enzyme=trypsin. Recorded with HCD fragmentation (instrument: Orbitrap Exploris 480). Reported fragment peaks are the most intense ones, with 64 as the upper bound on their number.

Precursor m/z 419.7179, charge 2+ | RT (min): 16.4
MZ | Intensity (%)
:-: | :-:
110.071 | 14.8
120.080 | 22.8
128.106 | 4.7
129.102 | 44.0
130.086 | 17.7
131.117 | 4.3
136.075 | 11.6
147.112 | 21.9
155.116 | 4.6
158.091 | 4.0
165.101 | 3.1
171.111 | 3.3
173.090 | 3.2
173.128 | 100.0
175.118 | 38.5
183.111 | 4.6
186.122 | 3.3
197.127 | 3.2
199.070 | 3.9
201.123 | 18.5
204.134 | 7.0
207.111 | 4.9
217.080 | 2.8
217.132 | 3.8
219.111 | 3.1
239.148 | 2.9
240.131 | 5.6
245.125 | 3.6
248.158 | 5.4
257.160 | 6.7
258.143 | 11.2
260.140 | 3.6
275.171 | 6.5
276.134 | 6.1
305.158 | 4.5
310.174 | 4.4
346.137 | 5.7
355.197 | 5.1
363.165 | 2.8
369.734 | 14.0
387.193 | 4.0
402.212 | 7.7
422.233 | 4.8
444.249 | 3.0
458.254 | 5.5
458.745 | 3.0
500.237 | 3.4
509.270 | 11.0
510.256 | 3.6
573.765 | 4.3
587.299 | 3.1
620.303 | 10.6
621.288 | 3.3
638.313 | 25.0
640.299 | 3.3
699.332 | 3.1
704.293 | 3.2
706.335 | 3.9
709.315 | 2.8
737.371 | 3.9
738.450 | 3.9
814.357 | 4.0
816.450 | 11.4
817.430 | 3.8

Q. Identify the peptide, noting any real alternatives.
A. TVESFQK
Probability: 99%
Next best: none

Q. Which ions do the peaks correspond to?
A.
120.080  Imm-F
129.102  y1-H2O
130.086  y1-NH3
147.112  y1
173.128  a2
183.111  b2-H2O
199.070  ES-H2O internal
201.123  b2
217.080  ES internal
257.160  y2-H2O
258.143  y2-NH3
275.171  y2
276.134  FQ internal
363.165  SFQ internal
422.233  y3
509.270  y4
620.303  y5-H2O
621.288  y5-NH3
638.313  y5

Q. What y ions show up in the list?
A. y1, y2, y3, y4 and y5.

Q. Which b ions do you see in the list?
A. b2.

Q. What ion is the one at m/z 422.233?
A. For m/z 422.233, the assignment is y3: the last 3 residues (FQK), charge 1+.

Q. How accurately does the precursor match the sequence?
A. Against the calculated m/z of 419.7189, the error is -2.4 ppm.